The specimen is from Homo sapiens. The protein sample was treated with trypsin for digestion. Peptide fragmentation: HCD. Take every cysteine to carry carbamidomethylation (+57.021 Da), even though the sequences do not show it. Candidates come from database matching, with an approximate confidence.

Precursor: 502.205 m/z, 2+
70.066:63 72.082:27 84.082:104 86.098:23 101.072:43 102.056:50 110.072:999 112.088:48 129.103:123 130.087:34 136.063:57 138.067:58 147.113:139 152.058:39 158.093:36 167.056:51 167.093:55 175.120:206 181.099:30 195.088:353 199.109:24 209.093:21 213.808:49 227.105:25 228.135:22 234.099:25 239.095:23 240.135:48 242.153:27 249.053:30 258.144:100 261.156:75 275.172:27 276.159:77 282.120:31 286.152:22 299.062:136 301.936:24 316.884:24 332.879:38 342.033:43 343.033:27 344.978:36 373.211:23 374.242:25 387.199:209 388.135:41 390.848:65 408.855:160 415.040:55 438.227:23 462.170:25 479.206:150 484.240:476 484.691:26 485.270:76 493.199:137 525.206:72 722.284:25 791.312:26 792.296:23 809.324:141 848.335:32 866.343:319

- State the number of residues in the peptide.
  A total of 9 residues.

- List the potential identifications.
  * HGSQDCGSR (prob. 0.99)

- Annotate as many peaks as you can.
  Imm-Q: 101.07
Imm-H: 110.07
Imm-R-NH3: 112.09
y1-NH3: 158.09
a2: 167.09
y1: 175.12
b2: 195.09
b3: 282.12
y4: 479.21
parent-H2O 2+: 493.20
b5: 525.21
y6: 722.28
y7-H2O: 791.31
y7-NH3: 792.30
y7: 809.32
y8-H2O: 848.34
y8: 866.34